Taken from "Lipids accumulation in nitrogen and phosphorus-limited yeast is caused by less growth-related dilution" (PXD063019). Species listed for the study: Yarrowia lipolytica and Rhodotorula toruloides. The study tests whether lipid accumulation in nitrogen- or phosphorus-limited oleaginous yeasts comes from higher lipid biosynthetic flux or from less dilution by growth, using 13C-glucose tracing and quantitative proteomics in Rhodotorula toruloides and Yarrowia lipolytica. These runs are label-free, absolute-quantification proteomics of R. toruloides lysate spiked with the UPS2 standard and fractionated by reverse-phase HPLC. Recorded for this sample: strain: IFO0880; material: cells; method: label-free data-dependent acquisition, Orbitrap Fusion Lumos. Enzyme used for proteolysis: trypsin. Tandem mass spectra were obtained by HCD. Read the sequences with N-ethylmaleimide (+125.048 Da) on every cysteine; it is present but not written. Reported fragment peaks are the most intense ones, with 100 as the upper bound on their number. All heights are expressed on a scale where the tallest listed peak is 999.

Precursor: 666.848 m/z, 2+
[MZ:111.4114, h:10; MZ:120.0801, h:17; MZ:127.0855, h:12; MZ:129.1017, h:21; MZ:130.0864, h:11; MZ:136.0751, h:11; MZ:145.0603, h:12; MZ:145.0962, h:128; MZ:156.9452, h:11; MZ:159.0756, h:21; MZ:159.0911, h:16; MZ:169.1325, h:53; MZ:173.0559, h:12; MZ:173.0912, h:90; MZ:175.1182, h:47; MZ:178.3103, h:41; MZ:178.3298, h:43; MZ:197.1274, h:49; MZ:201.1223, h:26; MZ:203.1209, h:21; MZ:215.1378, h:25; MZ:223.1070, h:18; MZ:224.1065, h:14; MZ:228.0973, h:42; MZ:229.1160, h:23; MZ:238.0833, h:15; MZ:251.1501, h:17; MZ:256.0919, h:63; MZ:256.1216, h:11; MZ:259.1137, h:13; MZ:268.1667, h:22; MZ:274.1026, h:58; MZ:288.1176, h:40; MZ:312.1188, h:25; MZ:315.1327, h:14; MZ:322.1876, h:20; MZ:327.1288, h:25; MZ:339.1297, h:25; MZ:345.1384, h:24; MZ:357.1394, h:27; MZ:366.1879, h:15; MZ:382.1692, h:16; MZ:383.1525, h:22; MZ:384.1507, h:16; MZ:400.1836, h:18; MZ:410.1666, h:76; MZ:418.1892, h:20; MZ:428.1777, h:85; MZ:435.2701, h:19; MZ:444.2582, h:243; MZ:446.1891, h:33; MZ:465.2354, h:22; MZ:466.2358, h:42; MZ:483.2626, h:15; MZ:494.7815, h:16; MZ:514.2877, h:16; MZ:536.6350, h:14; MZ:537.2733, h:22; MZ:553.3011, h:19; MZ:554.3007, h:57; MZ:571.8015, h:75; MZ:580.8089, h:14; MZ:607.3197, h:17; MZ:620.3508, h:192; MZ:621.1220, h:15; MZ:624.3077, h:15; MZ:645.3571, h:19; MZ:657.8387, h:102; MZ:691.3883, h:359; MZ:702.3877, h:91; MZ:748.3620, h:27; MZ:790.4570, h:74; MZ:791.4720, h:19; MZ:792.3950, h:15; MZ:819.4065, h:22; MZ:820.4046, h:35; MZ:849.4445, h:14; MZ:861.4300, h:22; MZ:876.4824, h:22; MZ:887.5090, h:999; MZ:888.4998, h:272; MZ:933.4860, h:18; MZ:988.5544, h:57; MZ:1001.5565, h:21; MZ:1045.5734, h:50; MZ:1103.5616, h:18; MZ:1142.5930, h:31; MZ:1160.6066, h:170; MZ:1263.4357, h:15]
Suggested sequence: TADGTPVAGGALFR
Est. probability: 99%
Not ruled out: n/a
Modifications: none
Theoretical neutral mass: 1331.6834 Da
Matched intensity: 68%
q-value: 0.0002
Measured neutral mass: 1331.681 Da
Ions assigned: 887.5090 is y9; 691.3883 is y7; 444.2582 is y9²⁺; 620.3508 is y6; 1160.6066 is y12; 145.0962 is a2; 657.8387 is parent-H2O²⁺; 173.0912 is b2; 428.1777 is b5-H2O; 571.8015 is y12-H2O²⁺; 790.4570 is y8; 256.0919 is int DGT-H2O; 274.1026 is int DGT; 988.5544 is y10; 169.1325 is int PV-CO; 1045.5734 is y11; 197.1274 is int PV; 175.1182 is y1; 288.1176 is b3; 446.1891 is b5; 1142.5930 is y12-H2O; 327.1288 is b4-H2O; 345.1384 is b4; 268.1667 is int PVA; 159.0756 is int GT; 322.1876 is y2; 435.2701 is y3; 607.3197 is y13-H2O²⁺; 120.0801 is imm(F); 494.7815 is y10²⁺; 514.2877 is y11-H2O²⁺; 580.8089 is y12²⁺; 173.0559 is int DG; 145.0603 is int DG-CO